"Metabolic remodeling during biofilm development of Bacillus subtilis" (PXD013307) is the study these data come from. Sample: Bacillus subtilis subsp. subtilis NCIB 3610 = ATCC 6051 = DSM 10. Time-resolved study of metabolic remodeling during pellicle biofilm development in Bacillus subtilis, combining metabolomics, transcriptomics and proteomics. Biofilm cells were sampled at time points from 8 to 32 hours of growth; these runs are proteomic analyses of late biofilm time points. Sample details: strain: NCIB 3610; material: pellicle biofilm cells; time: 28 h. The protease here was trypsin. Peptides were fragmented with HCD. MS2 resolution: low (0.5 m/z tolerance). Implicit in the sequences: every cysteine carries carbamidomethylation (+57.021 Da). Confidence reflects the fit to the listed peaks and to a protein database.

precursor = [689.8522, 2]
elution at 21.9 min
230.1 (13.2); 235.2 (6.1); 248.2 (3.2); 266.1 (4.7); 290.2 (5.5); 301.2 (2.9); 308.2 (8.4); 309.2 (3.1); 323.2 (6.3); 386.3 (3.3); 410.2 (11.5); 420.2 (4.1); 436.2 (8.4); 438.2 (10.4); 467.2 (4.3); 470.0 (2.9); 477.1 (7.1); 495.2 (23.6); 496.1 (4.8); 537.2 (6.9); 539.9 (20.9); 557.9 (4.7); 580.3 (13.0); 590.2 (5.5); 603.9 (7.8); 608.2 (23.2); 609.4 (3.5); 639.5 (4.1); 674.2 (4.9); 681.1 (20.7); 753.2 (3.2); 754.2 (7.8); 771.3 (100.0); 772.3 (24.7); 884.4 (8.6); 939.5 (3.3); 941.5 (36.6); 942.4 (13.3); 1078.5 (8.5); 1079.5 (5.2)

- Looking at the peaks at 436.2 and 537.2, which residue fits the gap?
  The gap amounts to 101.0; the matching residue is threonine (T) at residue mass 101.0.

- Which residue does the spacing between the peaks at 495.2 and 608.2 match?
  The interval measures 113.0 and matches leucine or isoleucine (L/I), residue mass 113.1.

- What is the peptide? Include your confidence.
  TAGAHGIPHTFNR
How sure: confident, 99%
Close rivals: nothing close

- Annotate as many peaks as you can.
  230.1	b3
301.2	b4
386.3	y6++
410.2	a5
420.2	b5-H2O
436.2	y3
438.2	b5
467.2	a6
477.1	b6-H2O
495.2	b6
496.1	b6 iso1
537.2	y4
539.9	y9++
580.3	a7
590.2	b7-H2O
603.9	y11++
608.2	b7
609.4	b7 iso1
639.5	y12++
674.2	y5
681.1	parent-H2O++
754.2	y6-NH3
771.3	y6
772.3	y6 iso1
884.4	y7
941.5	y8
942.4	y8 iso1
1078.5	y9
1079.5	y9 iso1

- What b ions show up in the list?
  b3, b4, b5, b6 and b7.

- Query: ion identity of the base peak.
  The peak at m/z 771.3 is y6: the last 6 residues (PHTFNR), charge 1+.

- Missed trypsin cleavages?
  Zero.